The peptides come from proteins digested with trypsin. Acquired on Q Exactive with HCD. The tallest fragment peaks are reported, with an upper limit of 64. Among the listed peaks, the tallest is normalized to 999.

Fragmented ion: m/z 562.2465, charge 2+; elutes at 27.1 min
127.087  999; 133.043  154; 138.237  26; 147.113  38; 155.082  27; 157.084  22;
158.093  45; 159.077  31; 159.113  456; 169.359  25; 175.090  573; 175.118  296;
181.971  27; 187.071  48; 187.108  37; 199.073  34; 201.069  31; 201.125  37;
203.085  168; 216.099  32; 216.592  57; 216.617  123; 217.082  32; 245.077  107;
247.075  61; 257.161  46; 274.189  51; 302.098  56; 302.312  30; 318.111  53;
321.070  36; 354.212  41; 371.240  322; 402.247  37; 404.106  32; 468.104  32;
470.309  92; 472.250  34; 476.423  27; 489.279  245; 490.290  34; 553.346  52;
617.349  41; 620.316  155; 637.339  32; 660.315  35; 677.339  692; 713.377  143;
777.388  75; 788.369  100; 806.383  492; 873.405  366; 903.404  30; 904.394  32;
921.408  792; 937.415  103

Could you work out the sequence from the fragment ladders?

The precursor has m/z 562.2465 and charge 2+, which gives a neutral mass of 1122.478 Da.

y series, C-terminal residue first, counted from water plus a proton (19.018):
y1 175.118: +156.100 = R
y2 274.189: +99.071 = V
y3 402.247: +128.058 = Q
y4 489.279: +87.032 = S
y5 620.316: +131.037 = M
y6 677.339: +57.023 = G
y7 806.383: +129.044 = E
y8 921.408: +115.025 = D
Between the last y ion and the whole peptide (MH+): 202.08 = a gap, perhaps A + M, or D + S, or T + T

b series from the N-terminal end, starting value H+ (1.007):
b2 203.085: +202.078 = a gap, perhaps A + M, or D + S, or T + T
b3 318.111: +115.026 = D

Together the steps give <202.078>DEGMSQVR, with each open stretch written as its mass.

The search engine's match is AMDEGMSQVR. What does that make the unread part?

AM weighs 202.078, for the gap of 202.078.
The peptide's calculated mass is 1122.480 Da.

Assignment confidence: near certain, 99%
Explained peaks: 158.093 (y1-NH3+), 159.077 (internal EG-CO), 175.090 (a2+), 175.118 (y1+), 187.071 (internal EG), 203.085 (b2+), 216.099 (internal SQ), 217.082 (internal DE-CO), 245.077 (internal DE), 247.075 (internal MD), 257.161 (y2-NH3+), 274.189 (y2+), 302.098 (internal DEG), 318.111 (b3+), 402.247 (y3+), 472.250 (y4-NH3+), 489.279 (y4+), 620.316 (y5+), 660.315 (y6-NH3+), 677.339 (y6+), 788.369 (y7-H2O+), 806.383 (y7+), 903.404 (y8-H2O+), 904.394 (y8-NH3+), 921.408 (y8+)